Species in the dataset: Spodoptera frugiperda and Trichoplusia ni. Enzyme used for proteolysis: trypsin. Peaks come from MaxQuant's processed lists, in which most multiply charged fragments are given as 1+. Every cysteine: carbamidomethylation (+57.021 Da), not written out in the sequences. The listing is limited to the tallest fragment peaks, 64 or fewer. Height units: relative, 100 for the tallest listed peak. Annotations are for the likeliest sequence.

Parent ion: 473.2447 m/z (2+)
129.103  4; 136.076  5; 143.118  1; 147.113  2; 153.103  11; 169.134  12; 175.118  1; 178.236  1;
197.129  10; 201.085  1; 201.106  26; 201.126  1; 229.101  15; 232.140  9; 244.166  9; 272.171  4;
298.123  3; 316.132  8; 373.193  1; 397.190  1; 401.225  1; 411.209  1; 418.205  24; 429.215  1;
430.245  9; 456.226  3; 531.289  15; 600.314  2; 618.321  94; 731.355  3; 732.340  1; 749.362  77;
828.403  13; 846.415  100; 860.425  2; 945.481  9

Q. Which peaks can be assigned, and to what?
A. 175.118 y1, 232.140 y2, 418.205 y4, 531.289 y5, 618.321 y6, 749.362 y7, 846.415 y8, 197.129 b2, 600.314 y6-18, 731.355 y7-18, 732.340 y7-17, 828.403 y8-18, 397.190 b4-18, 169.134 a2, 945.481 p, 201.106 internal PM-28, 229.101 internal PM, 298.123 internal PMS-18, 316.132 internal PMS, 429.215 internal PMSI

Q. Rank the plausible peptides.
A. VPMSIGEGR 99%